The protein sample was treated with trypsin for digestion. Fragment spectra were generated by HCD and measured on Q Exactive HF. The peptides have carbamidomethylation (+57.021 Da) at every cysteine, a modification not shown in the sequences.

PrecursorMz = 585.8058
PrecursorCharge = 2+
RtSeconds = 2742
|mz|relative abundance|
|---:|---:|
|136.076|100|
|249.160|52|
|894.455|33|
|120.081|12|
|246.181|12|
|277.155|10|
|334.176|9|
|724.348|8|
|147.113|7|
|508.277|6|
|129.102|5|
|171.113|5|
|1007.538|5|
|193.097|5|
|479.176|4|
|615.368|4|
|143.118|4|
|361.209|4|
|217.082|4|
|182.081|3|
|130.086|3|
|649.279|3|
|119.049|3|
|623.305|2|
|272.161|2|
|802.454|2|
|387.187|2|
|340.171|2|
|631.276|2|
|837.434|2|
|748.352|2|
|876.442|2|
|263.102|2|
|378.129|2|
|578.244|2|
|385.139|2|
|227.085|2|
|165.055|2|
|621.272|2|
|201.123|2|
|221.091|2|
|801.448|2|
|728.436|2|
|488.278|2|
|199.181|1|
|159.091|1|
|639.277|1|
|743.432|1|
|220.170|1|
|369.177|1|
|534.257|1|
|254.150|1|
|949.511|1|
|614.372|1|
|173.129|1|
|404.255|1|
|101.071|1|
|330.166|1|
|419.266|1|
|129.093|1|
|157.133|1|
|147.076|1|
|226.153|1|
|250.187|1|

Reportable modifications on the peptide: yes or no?
No reportable modification.

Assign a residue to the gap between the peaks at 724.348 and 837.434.
The interval measures 113.086 and matches leucine or isoleucine (L/I), residue mass 113.084.

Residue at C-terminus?
Lysine, symbol K.

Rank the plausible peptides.
YLGLTDFDVK (confidence 99%)

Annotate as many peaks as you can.
120.081: immonium F
129.102: y1-H2O
130.086: y1-NH3
136.076: immonium Y
143.118: LG-CO internal
147.113: y1
171.113: LG internal
217.082: TD internal
246.181: y2
249.160: a2
254.150: GLT-H2O internal
263.102: DF internal
272.161: GLT internal
277.155: b2
330.166: LTD internal
334.176: b3
361.209: y3
378.129: DFD internal
387.187: GLTD internal
479.176: TDFD internal
508.277: y4
623.305: y5
724.348: y6
837.434: y7
876.442: y8-H2O
894.455: y8
1007.538: y9